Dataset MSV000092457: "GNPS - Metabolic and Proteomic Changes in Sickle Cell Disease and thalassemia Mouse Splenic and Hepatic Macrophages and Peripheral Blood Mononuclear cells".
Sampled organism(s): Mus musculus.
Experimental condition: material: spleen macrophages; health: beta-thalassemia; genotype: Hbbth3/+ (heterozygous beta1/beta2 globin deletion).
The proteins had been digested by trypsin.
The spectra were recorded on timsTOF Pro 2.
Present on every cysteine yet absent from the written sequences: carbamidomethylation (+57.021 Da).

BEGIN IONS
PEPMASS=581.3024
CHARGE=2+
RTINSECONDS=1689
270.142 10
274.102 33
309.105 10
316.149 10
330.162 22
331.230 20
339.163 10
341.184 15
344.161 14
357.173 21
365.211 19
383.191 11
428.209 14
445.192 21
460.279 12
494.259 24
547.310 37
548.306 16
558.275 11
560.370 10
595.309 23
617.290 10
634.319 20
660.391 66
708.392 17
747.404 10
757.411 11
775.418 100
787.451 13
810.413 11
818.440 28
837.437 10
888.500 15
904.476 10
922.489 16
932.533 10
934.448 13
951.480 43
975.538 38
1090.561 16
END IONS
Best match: ADSLDLSELAK
Match confidence: 99%
Modifications: none; Calculated mass: 1160.5925 Da; Bond coverage: 8 of 10; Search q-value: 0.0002; Neutral mass: 1160.590 Da
Peak identities: b3 274.102; DSL internal 316.149; y3 331.230; DLSE internal 445.192; y4 460.279; y5 547.310; y6 660.391; y7-H2O 757.411; y7 775.418; y8 888.500; y9 975.538; y10 1090.561